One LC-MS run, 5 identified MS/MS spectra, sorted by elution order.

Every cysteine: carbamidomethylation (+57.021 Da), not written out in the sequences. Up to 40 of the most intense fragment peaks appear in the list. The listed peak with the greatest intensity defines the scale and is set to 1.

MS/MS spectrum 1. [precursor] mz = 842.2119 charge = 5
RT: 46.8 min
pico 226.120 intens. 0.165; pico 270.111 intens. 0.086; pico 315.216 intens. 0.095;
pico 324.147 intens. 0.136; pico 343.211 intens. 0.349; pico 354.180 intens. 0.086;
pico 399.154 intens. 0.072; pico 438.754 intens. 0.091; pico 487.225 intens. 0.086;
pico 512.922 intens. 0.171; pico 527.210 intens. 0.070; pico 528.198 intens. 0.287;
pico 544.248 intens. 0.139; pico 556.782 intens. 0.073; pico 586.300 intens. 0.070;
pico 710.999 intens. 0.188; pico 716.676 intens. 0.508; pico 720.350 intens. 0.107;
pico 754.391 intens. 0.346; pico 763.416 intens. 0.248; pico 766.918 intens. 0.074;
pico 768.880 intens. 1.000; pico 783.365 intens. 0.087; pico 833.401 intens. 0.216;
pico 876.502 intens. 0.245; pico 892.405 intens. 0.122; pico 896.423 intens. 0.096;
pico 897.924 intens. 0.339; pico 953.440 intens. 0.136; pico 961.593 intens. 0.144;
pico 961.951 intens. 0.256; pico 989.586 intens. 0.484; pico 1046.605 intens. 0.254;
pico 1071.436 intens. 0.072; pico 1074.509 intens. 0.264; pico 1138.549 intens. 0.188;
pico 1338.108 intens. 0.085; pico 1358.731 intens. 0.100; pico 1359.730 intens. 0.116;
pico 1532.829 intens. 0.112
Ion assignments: {"y5": 586.30, "y7 +PA": 754.39, "y10^2 +SRD": 556.78, "y13^2 +PTE": 720.35, "y14^2 +P": 768.88, "y14^3": 512.92, "y15^2 +E": 833.40, "y16^2 +E": 897.92, "y17^2 +Q": 961.95, "y19^2 +PQ": 1074.51, "y19^3": 716.68, "y24^2": 1338.11, "y24^3": 892.41, "b3 +RSV": 343.21, "b7": 763.42, "b8 +L": 876.50, "b8^2": 438.75, "b9 +I": 989.59, "b10 +G": 1046.61, "b14": 1532.83, "b14^2": 766.92, "y17-17^2": 953.44, "a3": 315.22, "a9": 961.59, "int. PQ": 226.12, "int. PGD": 270.11, "int. PQQ": 354.18, "int. EPGD": 399.15, "int. PM[+15.9949]LE": 487.23, "int. PGDEE": 528.20}
Best candidate: RSVPPPELIGPM[+15.9949]LEPGDEEPQQEEPPTESRDPAPGQER (0.90)
Modifications: oxidation on M12
Mass error: +10.0 ppm
Explained intensity: 85%
Taxon: Homo sapiens
Stretches of unproven order: R1-V3, P4-E7, P11-E14, P15-E19, P20-Q21, P26-E28, S29-D31, P32-A33, P34-R38

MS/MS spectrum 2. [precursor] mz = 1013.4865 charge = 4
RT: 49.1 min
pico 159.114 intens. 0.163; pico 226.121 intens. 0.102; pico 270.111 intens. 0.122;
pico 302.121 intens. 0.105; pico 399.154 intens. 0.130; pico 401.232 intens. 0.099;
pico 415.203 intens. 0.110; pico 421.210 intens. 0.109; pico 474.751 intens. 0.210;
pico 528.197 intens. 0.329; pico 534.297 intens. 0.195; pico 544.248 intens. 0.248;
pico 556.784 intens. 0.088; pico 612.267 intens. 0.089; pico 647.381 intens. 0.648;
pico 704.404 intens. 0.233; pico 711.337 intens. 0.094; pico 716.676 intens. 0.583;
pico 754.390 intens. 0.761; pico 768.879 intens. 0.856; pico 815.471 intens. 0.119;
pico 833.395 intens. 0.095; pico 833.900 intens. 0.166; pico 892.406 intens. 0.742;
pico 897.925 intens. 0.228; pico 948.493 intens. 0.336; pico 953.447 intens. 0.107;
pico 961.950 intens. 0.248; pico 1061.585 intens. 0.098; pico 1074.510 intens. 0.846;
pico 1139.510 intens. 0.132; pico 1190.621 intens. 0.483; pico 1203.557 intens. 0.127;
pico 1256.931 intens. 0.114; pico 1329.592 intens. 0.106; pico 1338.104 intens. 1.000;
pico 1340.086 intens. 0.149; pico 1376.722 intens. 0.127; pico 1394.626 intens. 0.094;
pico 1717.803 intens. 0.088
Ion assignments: {"y7": 754.39, "y10^2 +SRD": 556.78, "y14^2": 768.88, "y15^2 +E": 833.40, "y16^2 +E": 897.93, "y17^2 +Q": 961.95, "y19^2 +PQ": 1074.51, "y19^3": 716.68, "y21^2 +EE": 1203.56, "y24^2 +PGD": 1338.10, "y24^3": 892.41, "b13": 1376.72, "y17-17^2": 953.45, "y24-17^2": 1329.59, "b8-18": 815.47, "a2": 159.11, "int. PQ": 226.12, "int. PGD": 270.11, "int. GPM[+15.9949]": 302.12, "int. EPGD": 399.15, "int. IGPM[+15.9949]": 415.20, "int. PPPE": 421.21, "int. PGDEE": 528.20, "int. PPPEL": 534.30, "int. PQQEE": 612.27, "int. PPPELI": 647.38, "y15^2+i": 833.90}
Best candidate: SVPPPELIGPM[+15.9949]LEPGDEEPQQEEPPTESRDPAPGQER (0.90)
Modifications: oxidation on M11
Mass error: +9.1 ppm
Explained intensity: 78%
Taxon: Homo sapiens
Stretches of unproven order: S1-E13, P14-D16, P19-Q20, P24-E27, S28-D30, P31-R37

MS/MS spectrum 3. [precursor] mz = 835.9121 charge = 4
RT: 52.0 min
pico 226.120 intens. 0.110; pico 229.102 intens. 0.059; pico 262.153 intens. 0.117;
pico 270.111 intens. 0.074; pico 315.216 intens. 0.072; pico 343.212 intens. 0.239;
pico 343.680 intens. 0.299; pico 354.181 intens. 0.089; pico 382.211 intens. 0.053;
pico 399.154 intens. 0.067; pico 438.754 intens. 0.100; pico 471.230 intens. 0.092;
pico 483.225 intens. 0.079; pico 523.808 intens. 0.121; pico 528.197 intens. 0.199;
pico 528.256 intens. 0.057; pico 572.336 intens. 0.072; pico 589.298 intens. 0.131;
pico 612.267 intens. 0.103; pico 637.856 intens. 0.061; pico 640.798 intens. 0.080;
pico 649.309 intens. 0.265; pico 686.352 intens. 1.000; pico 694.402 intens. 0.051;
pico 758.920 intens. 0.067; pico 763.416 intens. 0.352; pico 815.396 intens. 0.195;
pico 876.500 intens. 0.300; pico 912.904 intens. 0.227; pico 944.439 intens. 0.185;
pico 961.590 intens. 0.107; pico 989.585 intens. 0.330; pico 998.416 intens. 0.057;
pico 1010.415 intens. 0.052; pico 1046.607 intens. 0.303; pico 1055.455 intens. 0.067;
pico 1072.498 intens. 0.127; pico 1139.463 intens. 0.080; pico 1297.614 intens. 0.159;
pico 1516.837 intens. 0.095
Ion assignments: {"y2 +SR": 262.15, "y5 +PTE": 589.30, "y6 +P": 686.35, "y6^2": 343.68, "y7 +E": 815.40, "y8 +E": 944.44, "y9 +Q": 1072.50, "y11 +PQ": 1297.61, "y11^2": 649.31, "y16^2": 912.90, "b3 +RSV": 343.21, "b7": 763.42, "b7^2": 382.21, "b8 +L": 876.50, "b8^2": 438.75, "b9 +I": 989.59, "b10 +G": 1046.61, "b10^2": 523.81, "b11^2 +P": 572.34, "b12^2 +M": 637.86, "b13^2 +L": 694.40, "b14 +E": 1516.84, "b14^2": 758.92, "y11-17^2": 640.80, "a3": 315.22, "a9": 961.59, "int. PQ": 226.12, "int. PM": 229.10, "int. PGD": 270.11, "int. PQQ": 354.18, "int. EPGD": 399.15, "int. PMLE": 471.23, "int. EPQQ": 483.23, "int. PGDEE": 528.20, "int. PQQEE": 612.27}
Best candidate: RSVPPPELIGPMLEPGDEEPQQEEPPTESR (0.99)
Modifications: none
Mass error: +7.9 ppm
Explained intensity: 95%
Taxon: Homo sapiens
Stretches of unproven order: R1-V3, P4-E7, P15-E19, P20-Q21, P26-E28, S29-R30

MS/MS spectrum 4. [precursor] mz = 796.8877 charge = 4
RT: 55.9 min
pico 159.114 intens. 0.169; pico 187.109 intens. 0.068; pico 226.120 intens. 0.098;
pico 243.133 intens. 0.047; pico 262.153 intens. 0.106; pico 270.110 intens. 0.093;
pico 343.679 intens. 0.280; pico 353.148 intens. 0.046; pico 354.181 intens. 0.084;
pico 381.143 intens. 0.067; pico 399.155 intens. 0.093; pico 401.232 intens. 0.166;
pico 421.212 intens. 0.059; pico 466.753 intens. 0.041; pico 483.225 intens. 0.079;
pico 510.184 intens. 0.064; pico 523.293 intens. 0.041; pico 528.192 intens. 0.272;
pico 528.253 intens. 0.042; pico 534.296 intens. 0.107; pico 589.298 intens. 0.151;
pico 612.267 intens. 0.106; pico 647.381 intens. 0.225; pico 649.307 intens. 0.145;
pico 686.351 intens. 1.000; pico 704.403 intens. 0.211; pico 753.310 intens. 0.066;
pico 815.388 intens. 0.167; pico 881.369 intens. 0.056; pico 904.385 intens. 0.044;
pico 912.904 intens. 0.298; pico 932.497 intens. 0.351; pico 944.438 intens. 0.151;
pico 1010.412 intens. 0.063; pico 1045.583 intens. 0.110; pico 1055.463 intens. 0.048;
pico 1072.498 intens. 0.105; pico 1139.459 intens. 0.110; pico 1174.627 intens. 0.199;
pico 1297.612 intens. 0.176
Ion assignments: {"y2 +SR": 262.15, "y5 +PTE": 589.30, "y6 +P": 686.35, "y6^2": 343.68, "y7 +E": 815.39, "y8 +E": 944.44, "y9 +Q": 1072.50, "y11 +PQ": 1297.61, "y11^2": 649.31, "y16^2": 912.90, "b2 +SV": 187.11, "y9-17": 1055.46, "y16-17^2": 904.39, "a2": 159.11, "int. PQ": 226.12, "int. EL": 243.13, "int. PGD": 270.11, "int. PQQ": 354.18, "int. EPGD": 399.16, "int. PPPE": 421.21, "int. EPQQ": 483.23, "int. PPPEL": 534.30, "int. PQQEE": 612.27, "int. PPPELI": 647.38}
Best candidate: SVPPPELIGPMLEPGDEEPQQEEPPTESR (0.90)
Modifications: none
Mass error: +9.4 ppm
Explained intensity: 67%
Taxon: Homo sapiens
Stretches of unproven order: S1-V2, P3-E13, P14-E18, P19-Q20, P25-E27, S28-R29

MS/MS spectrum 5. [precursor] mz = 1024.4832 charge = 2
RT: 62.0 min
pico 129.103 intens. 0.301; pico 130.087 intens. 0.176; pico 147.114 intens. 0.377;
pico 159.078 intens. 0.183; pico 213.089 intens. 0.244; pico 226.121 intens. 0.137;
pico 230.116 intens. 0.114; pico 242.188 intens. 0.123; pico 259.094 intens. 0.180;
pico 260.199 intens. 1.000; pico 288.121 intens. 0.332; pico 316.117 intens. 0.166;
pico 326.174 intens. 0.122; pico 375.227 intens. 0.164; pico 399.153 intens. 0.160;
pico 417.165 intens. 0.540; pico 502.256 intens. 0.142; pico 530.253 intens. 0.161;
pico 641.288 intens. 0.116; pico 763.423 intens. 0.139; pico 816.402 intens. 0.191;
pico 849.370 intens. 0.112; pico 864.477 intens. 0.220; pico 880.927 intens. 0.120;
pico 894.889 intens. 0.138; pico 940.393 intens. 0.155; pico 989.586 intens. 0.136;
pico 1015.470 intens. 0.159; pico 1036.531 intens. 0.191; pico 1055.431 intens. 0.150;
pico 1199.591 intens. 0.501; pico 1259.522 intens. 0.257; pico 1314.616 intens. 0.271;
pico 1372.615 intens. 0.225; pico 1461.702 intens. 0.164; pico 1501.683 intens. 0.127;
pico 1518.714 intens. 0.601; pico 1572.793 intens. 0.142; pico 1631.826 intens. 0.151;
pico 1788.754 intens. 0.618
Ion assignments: {"y1 +K": 147.11, "y2 +I": 260.20, "y3 +D": 375.23, "y6 +RFW": 864.48, "y8 +GD": 1036.53, "y9 +Y": 1199.59, "y10 +D": 1314.62, "y11 +F": 1461.70, "y12 +G": 1518.71, "y13^2 +L": 816.40, "y14^2 +E": 880.93, "b2 +TG": 159.08, "b3 +E": 288.12, "b4 +E": 417.17, "b5 +L": 530.25, "b8 +GFD": 849.37, "b15": 1788.75, "b15^2": 894.89, "y1-18": 129.10, "y1-17": 130.09, "y2-18": 242.19, "y12-17": 1501.68, "b4-18": 399.15, "a5": 502.26, "p-18^2": 1015.47, "int. EE": 259.09, "int. GEE": 316.12}
Best candidate: TGEELGFDYGDRFWDIK (0.99)
Modifications: none
Mass error: +9.5 ppm
Explained intensity: 78%
Taxon: Homo sapiens
Stretches of unproven order: T1-G2, G10-D11, R12-W14

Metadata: The specimen is from Homo sapiens. The peptides come from proteins digested with trypsin. Acquired with HCD fragmentation.